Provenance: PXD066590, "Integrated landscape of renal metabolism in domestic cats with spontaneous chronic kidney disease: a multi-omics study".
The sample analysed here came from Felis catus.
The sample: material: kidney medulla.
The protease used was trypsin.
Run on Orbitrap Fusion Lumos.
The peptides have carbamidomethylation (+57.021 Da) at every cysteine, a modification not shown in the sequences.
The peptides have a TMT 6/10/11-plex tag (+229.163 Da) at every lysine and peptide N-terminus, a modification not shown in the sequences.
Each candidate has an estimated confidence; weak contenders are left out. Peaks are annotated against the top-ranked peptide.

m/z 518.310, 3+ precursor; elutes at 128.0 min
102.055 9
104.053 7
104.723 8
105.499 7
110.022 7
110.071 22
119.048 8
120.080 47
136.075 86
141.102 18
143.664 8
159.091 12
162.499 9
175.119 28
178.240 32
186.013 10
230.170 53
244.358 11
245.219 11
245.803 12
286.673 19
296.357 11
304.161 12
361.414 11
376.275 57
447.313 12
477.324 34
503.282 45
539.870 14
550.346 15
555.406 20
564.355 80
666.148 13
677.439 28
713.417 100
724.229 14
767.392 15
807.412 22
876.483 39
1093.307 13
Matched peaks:
376.275 → y1
477.324 → y2
564.355 → y3
677.439 → y4
503.282 → b2
713.417 → b4
876.483 → b5
136.075 → imm(Y)
159.091 → imm(W)
230.170 → whole tag
Rank 1: SWPLYLSTK [99%]
Modified residues: only the fixed ones; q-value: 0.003; Residues the ladder does not order: S1-W2, P3-L4